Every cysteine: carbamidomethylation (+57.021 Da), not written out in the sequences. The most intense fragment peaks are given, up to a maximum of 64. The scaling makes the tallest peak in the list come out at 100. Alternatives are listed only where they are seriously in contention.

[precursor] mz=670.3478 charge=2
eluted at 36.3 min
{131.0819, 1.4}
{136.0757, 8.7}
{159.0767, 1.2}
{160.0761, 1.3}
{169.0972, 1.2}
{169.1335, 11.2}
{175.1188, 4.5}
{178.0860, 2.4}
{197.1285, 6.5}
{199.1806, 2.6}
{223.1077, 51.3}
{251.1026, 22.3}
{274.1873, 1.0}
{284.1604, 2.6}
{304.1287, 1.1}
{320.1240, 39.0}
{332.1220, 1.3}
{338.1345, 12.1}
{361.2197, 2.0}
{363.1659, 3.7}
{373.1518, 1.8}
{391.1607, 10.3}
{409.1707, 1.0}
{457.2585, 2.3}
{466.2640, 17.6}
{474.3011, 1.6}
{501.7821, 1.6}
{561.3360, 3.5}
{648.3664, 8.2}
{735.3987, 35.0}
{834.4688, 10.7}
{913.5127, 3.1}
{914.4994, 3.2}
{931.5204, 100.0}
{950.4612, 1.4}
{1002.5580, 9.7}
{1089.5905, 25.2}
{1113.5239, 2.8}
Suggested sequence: SYSAPVSSSLSVR
How sure: 99%
Theoretical neutral mass: 1338.6779 Da
Mass error: +2.3 ppm
Intensity explained: 96%
Backbone bonds with an ion: 11 of 12
Protein: Neurofilament light polypeptide (NEFL, P07196)
Species: Homo sapiens
Peaks accounted for: 931.5204 y9 | 223.1077 a2 | 320.1240 b3-18 | 735.3987 y7 | 1089.5905 y11 | 251.1026 b2 | 466.2640 y9^2+ | 338.1345 b3 | 169.1335 int(PV-28) | 834.4688 y8 | 391.1607 b4-18 | 1002.5580 y10 | 136.0757 immonium Y | 648.3664 y6 | 197.1285 int(PV) | 175.1188 y1 | 561.3360 y5 | 914.4994 y9-17 | 913.5127 y9-18 | 284.1604 int(PVS) | 457.2585 y9-18^2+ | 361.2197 y3 | 474.3011 y4 | 501.7821 y10^2+ | 131.0819 int(SA-28) | 169.0972 int(AP) | 159.0767 int(SA) | 274.1873 y2 | 409.1707 b4

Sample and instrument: Sample: Homo sapiens. Fragmentation by HCD.